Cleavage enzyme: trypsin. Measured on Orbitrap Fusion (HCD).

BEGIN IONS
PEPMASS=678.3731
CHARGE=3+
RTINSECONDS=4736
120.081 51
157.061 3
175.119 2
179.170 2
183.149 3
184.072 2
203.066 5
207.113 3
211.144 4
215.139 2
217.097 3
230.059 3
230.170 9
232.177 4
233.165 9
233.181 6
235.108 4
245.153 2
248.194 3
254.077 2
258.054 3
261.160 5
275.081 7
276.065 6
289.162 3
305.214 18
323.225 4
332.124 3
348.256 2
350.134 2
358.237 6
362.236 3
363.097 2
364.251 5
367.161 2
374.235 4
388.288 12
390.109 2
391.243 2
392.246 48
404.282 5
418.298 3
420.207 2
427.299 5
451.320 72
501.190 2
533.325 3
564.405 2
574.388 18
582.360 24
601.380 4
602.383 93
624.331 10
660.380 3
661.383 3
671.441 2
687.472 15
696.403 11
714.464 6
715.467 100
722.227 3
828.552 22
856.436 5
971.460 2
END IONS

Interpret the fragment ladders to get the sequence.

The precursor has m/z 678.3731 and charge 3+, which gives a neutral mass of 2032.097 Da.

y ions: C-terminus first, starting mass water plus a proton (19.018):
y1 451.320: +432.302 = K(+304.21)
y2 582.360: +131.040 = M
y3 696.403: +114.043 = N
y4 856.436: +160.033 = C(+57.02)
y5 971.460: +115.024 = D
From the last y ion up to MH+: 1061.64 = an open gap

Series: b; read from: N-terminus; start: a proton (1.007):
b1 392.246: +391.239 = S with the terminal +304.21
b3 602.383: +210.137 = perhaps L/I + P (order unknown)
b4 715.467: +113.084 = L/I
b5 828.552: +113.085 = L/I

From b 828.552, y 971.460 and the neutral mass: 234.10 = perhaps A + Y, or F + S, or H + P (order unknown)

These singly charged ions give only part of the sequence: [+304.2071]-S[gap 210.137]LL[gap 234.10]DC[+57.0215]NMK[+304.2071]. L is written for L/I.

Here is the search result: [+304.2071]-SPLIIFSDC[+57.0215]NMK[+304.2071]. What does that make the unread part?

210.137 Da is PL, whose residues add up to 210.137.
234.10 Da is FS, whose residues add up to 234.100.
The peptide's calculated mass is 2032.098 Da.

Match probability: 0.99
Marked peaks: b(4) 715.467; b(3) 602.383; y(1) 451.320; F immonium 120.081; b(1) 392.246; y(2) 582.360; b(5) 828.552; a(3) 574.388; cleaved tag 305.214; a(4) 687.472; y(3) 696.403; internal IF-CO 233.165; internal C[+57.0215]N 275.081; internal DC[+57.0215] 276.065; y(4) 856.436; a(1) 364.251; internal SD 203.066; internal IF 261.160; internal FS 235.108; internal PL 211.144; internal FS-H2O 217.097; internal FS-CO 207.113; internal FSD-H2O 332.124; internal PL-CO 183.149; internal FSD 350.134; y(5) 971.460; y(4)-NH3 2+ 420.207; internal SDC[+57.0215] 363.097; internal DC[+57.0215]N 390.109